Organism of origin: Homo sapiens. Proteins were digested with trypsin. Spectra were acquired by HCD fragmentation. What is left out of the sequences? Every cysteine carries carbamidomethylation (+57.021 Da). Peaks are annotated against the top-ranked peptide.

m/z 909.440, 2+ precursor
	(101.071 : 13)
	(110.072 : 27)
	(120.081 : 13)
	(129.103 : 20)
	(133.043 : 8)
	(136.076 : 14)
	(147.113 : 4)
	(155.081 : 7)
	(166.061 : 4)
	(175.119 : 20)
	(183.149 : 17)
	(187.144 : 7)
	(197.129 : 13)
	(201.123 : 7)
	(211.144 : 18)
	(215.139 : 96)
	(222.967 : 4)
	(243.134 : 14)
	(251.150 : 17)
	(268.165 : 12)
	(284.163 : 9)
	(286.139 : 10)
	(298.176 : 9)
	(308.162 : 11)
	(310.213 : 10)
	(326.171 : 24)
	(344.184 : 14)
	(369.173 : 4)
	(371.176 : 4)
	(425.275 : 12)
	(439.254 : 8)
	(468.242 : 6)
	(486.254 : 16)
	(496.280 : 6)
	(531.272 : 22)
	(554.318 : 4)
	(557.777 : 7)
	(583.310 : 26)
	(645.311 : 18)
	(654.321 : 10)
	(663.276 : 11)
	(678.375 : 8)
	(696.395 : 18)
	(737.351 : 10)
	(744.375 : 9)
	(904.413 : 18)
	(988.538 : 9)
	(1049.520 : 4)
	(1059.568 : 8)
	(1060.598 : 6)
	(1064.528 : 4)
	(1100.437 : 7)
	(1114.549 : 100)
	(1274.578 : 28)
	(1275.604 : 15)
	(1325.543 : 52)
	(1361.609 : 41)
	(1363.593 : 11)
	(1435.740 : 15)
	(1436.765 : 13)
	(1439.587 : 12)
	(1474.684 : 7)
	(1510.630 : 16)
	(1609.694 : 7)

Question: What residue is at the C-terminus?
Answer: R = arginine.

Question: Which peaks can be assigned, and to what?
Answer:
imm. C(cam)	133.043
y1	175.119
int PL-CO	183.149
int PV	197.129
int LS	201.123
int PL	211.144
a2	215.139
b2	243.134
b3-H2O	326.171
b3	344.184
int CPL	371.176
b4-H2O	439.254
y4	531.272
y9^2	557.777
y5	645.311
y6	744.375
y7	904.413
y9	1114.549
y10	1274.578
y11	1361.609
y12	1474.684

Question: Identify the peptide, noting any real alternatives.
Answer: Q(+0.98)LTLSCPLCVNPVCR
Est. probability: 99%

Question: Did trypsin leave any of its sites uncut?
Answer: Missed sites: 0.